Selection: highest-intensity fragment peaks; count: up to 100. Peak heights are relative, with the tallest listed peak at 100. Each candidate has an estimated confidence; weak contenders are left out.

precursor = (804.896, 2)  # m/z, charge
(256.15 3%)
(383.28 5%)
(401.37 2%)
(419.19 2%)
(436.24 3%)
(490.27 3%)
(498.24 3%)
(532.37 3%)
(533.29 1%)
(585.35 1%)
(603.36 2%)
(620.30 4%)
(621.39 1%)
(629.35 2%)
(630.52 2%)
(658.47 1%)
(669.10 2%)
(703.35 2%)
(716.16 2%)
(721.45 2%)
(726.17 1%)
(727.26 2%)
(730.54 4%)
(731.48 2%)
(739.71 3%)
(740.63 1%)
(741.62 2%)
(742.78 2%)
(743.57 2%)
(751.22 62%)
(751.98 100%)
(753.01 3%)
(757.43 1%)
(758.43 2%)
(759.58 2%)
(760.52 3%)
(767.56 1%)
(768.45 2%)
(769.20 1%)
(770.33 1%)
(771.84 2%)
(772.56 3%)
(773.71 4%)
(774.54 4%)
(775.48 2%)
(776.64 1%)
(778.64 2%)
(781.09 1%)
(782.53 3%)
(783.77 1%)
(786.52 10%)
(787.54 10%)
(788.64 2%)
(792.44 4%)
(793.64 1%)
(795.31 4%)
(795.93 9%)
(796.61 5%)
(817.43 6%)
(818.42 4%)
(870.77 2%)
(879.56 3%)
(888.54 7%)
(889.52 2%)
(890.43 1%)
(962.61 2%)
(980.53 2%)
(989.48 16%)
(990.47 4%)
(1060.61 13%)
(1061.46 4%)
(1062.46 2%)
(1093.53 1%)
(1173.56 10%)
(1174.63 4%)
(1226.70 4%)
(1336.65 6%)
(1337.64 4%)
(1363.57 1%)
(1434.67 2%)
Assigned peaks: 383.28 is y3, 498.24 is y4, 629.35 is y5, 730.54 is y6, 817.43 is y7, 888.54 is y8, 989.48 is y9, 1060.61 is y10, 1173.56 is y11, 1336.65 is y12, 669.10 is y12++, 436.24 is b3, 620.30 is b5, 721.45 is b6, 792.44 is b7, 879.56 is b8, 1226.70 is b11, 1434.67 is b13, 256.15 is b2-NH3, 532.37 is b4-NH3, 603.36 is b5-NH3, 703.35 is b6-H2O, 774.54 is b7-H2O, 795.93 is precursor-H2O++, 533.29 is b4-NH3 13C, 621.39 is b5 13C, 731.48 is y6 13C, 793.64 is b7 13C, 818.42 is y7 13C, 889.52 is y8 13C, 990.47 is y9 13C, 1061.46 is y10 13C, 1174.63 is y11 13C, 1337.64 is y12 13C
Best match: [+57.0215]-SKYLATASTMDHAR
Assignment confidence: 55%
Alternatives: SK[+57.0215]YLATASTMDHAR, 20%
The fragments leave the site open.
Observed mass: 1607.777 Da

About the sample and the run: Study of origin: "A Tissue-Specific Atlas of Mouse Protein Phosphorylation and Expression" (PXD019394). This one is from Mus musculus. Experimental condition: run type: fraction series; material: brain; extract: whole proteome, in-gel tryptic digest; fraction: 12. For digestion, trypsin was used. Instrument used: LTQ Orbitrap. Fragmentation used: CID. Fragment masses are of low resolution, good to about 0.5 m/z.